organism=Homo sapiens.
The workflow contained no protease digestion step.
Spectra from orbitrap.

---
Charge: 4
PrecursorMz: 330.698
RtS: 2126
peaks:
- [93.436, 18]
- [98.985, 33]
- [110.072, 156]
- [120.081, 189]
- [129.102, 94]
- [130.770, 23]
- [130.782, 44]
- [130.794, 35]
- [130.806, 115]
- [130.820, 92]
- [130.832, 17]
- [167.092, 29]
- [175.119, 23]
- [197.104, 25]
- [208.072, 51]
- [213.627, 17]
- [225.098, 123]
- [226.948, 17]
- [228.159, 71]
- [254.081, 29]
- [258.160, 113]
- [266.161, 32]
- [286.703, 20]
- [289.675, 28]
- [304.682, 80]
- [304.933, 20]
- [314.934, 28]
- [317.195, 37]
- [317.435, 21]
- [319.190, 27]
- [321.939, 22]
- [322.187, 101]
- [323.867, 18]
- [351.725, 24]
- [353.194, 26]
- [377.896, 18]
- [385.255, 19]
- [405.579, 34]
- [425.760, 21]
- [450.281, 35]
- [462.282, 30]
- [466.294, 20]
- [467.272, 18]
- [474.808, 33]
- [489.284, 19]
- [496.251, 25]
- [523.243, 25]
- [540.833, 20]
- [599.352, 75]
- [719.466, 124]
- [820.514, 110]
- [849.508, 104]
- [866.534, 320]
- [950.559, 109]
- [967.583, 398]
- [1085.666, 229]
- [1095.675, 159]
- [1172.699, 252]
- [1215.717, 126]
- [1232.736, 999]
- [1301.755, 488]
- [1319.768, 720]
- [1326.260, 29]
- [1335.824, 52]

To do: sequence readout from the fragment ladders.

From precursor m/z 330.698 and charge 4+, the neutral mass comes to 1318.763 Da.

Series: y; read from: C-terminus; start: water plus a proton (19.018):
y2 322.187: +303.169 = tentatively F + R, order unknown
y3 450.281: +128.094 = K
y5 719.466: +269.185 = tentatively L/I + R, order unknown
y6 866.534: +147.068 = F
y7 967.583: +101.049 = T
y8 1095.675: +128.092 = K
y9 1232.736: +137.061 = H
How far from the last y ion to MH+? 87.03 = S

With a proton (1.007) as the starting point, the b ladder from the N-terminus reads:
b2 225.098: +224.091 = tentatively H + S, order unknown
b3 353.194: +128.096 = K

Result: SHKTF<gap 269.185>K<gap 303.169>, incomplete where a mass is shown.

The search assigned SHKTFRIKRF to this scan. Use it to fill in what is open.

269.185 Da is RI, whose residues add up to 269.185.
303.169 Da is RF, whose residues add up to 303.170.
The whole peptide comes to 1318.762 Da, against 1318.763 measured.

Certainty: almost certain
Assigned peaks:
110.072  imm(H)
120.081  imm(F)
197.104  a2
225.098  b2
266.161  int(HK)
322.187  y2
351.725  y5-NH3^2+
353.194  b3
450.281  y3
719.466  y5
849.508  y6-NH3
866.534  y6
950.559  y7-NH3
967.583  y7
1095.675  y8
1215.717  y9-NH3
1232.736  y9
1319.768  precursor